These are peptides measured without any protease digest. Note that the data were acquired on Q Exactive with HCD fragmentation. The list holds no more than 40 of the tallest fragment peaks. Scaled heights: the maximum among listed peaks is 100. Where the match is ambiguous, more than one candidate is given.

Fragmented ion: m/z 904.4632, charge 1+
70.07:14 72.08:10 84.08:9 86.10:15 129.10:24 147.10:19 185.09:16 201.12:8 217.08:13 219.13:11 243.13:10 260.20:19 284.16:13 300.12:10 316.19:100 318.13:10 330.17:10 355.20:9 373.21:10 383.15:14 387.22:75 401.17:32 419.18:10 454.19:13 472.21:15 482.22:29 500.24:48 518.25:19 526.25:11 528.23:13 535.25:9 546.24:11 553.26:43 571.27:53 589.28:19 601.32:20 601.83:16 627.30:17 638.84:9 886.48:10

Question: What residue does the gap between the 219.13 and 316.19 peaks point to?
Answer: The spacing comes out at 97.06. That corresponds to proline (P), residue mass 97.05.

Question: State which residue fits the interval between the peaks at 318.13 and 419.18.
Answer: Gap: 101.05 | Match: threonine (T) | Residue mass: 101.05

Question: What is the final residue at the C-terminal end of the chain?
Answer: L/I, that is, leucine or isoleucine.

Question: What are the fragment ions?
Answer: {"219.13": "y2 +SL", "316.19": "y3 +P", "387.22": "y4 +A", "217.08": "b2 +SE", "318.13": "b3 +T", "419.18": "b4 +T", "518.25": "b5 +V", "589.28": "b6 +A", "201.12": "y2-H2O", "401.17": "b4-H2O", "500.24": "b5-H2O", "571.27": "b6-H2O", "185.09": "internal PS", "355.20": "internal VAPS", "373.21": "internal TTVA", "70.07": "Imm-P", "72.08": "Imm-V", "86.10": "Imm-L/I"}

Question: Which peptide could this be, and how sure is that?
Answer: SETTVAPSL, probability 99%